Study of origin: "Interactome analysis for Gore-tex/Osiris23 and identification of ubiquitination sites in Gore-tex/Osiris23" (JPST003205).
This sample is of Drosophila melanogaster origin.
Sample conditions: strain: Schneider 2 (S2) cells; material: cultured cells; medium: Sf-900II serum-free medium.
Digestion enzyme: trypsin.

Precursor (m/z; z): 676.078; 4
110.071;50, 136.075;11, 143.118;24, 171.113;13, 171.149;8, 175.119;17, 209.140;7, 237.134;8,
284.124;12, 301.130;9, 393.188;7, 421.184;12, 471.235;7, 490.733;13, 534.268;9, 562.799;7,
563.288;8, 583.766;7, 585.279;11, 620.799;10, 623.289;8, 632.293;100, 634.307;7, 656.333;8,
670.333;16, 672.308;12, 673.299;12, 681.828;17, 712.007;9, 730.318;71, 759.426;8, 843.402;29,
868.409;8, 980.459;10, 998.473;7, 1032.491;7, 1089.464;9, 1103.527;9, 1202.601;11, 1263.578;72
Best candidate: VANNGLHYGLYHVPGEHLGGYYDR, probability 0.90
Molecular formula: C123H173N35O35
Theoretical neutral mass: 2700.2833 Da
Explained intensity: 81%
Cleavages seen: 11 of 23
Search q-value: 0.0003
Source protein: Osiris 23 (Osi23, Q9VA75)
Position in protein: 208-231
Organism: Drosophila melanogaster
Neutral mass: 2700.283 Da
Order not fixed by the main ion series: V1-A2, N3-H7, Y8-Y11, G15-E16, G20-D23
What each peak is:
mz,ion
110.071,imm H
136.075,imm Y
143.118,a2
171.113,b2
175.119,y1
209.140,int. HV-CO
237.134,int. HV
284.124,int. PGE
301.130,int. HY
421.184,int. PGEH
471.235,int. GLHY
490.733,y8^2+
534.268,int. PGEHL
583.766,y10^2+
623.289,y11-H2O^2+
632.293,y11^2+
670.333,b12^2+
673.299,y5
681.828,y12^2+
730.318,y6
843.402,y7
980.459,y8
998.473,y17^2+
1202.601,b11
1263.578,y11